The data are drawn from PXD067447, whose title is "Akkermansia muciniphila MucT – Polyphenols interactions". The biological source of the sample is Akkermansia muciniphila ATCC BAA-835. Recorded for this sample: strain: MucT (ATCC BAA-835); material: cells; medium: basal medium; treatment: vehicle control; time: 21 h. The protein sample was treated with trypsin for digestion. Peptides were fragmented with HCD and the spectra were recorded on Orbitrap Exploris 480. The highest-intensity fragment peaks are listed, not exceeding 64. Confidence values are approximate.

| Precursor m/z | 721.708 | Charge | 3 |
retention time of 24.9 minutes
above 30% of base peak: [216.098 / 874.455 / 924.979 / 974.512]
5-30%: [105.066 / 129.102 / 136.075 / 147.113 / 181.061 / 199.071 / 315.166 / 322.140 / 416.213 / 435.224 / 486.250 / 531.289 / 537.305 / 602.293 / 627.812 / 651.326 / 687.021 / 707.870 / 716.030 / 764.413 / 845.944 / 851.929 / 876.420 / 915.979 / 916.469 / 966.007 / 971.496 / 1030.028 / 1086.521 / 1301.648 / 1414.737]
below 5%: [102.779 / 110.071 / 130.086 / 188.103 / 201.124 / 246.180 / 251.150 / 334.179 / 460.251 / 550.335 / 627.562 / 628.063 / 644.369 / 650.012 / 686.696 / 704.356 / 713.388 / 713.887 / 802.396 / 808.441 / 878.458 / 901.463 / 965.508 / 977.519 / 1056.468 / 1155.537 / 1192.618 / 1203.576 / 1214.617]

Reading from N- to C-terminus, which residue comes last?
Lysine, K.

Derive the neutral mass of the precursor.
A neutral mass of 2162.102 Da follows from (m/z − 1.00728) × 3.

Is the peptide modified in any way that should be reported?
No modifications to list.

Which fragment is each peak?
147.113 = y1 +K, 246.180 = y2 +V, 537.305 = y5 +GAY, 971.496 = y8 +YRD, 486.250 = y8^2, 1086.521 = y9 +D, 1214.617 = y10 +K, 1301.648 = y11 +S, 651.326 = y11^2, 1414.737 = y12 +L, 707.870 = y12^2, 764.413 = y13^2 +L, 845.944 = y14^2 +Y, 874.455 = y15^2 +G, 924.979 = y16^2 +T, 974.512 = y17^2 +V, 650.012 = y17^3, 216.098 = b2 +SQ, 315.166 = b3 +V, 416.213 = b4 +T, 1192.618 = b11, 129.102 = y1-H2O, 130.086 = y1-NH3, 915.979 = y16-H2O^2, 916.469 = y16-NH3^2, 965.508 = y17-H2O^2, 966.007 = y17-NH3^2, 1030.028 = y18-NH3^2, 199.071 = b2-NH3, 188.103 = a2, 716.030 = p-NH3^3, 201.124 = int(VT), 322.140 = int(TGY), 435.224 = int(TGYL), 136.075 = imm Y

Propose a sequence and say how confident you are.
SQVTGYLLSKDYRDGAYVK
Assignment confidence: secure, 99%